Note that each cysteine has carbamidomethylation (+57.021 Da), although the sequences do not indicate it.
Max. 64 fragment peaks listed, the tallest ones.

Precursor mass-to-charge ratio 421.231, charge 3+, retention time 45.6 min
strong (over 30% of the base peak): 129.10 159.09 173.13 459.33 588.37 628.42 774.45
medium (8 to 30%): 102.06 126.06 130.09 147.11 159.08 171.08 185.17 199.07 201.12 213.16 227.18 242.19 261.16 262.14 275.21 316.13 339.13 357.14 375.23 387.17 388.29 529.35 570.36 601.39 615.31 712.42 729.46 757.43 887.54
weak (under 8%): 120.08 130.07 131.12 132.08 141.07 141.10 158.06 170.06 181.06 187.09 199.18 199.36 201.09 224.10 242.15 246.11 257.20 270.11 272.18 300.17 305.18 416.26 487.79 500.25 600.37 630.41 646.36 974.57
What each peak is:
y1: 147.11
y2: 275.21
y3: 388.29
y4: 459.33
y5: 588.37
y6: 774.45
y7: 887.54
y8: 974.57
y8++: 487.79
y1-H2O: 129.10
y1-NH3: 130.09
y2-H2O: 257.20
y5-H2O: 570.36
y6-NH3: 757.43
b2-H2O: 199.07
b3-H2O: 270.11
b4-H2O: 357.14
a1: 102.06
int SA-H2O: 141.07
int SA: 159.08
int SL-CO: 173.13
int EA: 201.09
int SL: 201.12
int LK: 242.19
int SAS: 246.11
int LW-CO: 272.18
int LW: 300.17
int WE: 316.13
int WEA: 387.17
int LWEA: 500.25
imm W: 159.09
Plausible peptides:
1) ESASLWEALKK, 0.99
Intensity explained: 64%; Bonds covered: 8 of 10; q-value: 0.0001; Precursor neutral mass: 1260.671 Da; Residues whose order the peaks leave open: E1-A3

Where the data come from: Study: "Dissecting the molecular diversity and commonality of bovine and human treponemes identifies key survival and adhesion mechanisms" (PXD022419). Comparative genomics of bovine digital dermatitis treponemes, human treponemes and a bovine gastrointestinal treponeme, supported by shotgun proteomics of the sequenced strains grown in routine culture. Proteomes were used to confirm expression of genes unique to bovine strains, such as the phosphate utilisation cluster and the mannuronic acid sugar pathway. Sample details: organism: Treponema phagedenis; material: cell pellet. Protease for the digest: trypsin. Which instrument? Q Exactive.